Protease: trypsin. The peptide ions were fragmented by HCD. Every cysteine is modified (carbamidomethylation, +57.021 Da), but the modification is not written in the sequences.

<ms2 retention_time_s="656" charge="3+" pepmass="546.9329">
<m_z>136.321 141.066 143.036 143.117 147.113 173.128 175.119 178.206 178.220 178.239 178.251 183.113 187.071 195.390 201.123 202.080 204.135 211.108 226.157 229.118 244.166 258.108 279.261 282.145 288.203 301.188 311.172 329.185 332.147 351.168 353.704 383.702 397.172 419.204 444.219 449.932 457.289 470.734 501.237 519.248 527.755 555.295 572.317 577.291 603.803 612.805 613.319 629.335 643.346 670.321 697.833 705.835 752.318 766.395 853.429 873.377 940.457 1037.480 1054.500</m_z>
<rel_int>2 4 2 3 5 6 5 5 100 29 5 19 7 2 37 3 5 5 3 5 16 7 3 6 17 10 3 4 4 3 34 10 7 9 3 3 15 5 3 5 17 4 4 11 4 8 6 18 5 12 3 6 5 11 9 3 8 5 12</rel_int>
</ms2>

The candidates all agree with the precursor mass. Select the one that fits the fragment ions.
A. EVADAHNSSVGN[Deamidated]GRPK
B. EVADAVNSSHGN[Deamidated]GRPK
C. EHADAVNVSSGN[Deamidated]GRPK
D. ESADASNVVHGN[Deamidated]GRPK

Answer: B
Count of matched b and y ions: 10 for A, 17 for B, 5 for C and 7 for D.

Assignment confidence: near certain
Peak labels: 147.113 y1; 187.071 int. AD; 201.123 a2; 202.080 int. NS; 211.108 b2-H2O; 226.157 y2-H2O; 229.118 b2; 244.166 y2; 258.108 int. ADA; 282.145 b3-H2O; 383.702 y7(2+); 397.172 b4-H2O; 457.289 y4; 470.734 y9(2+); 527.755 y10(2+); 572.317 y5; 577.291 y11(2+); 603.803 y12-H2O(2+); 612.805 y12(2+); 629.335 y6; 670.321 y13(2+); 705.835 y14(2+); 766.395 y7; 853.429 y8; 940.457 y9; 1037.480 y10-NH3; 1054.500 y10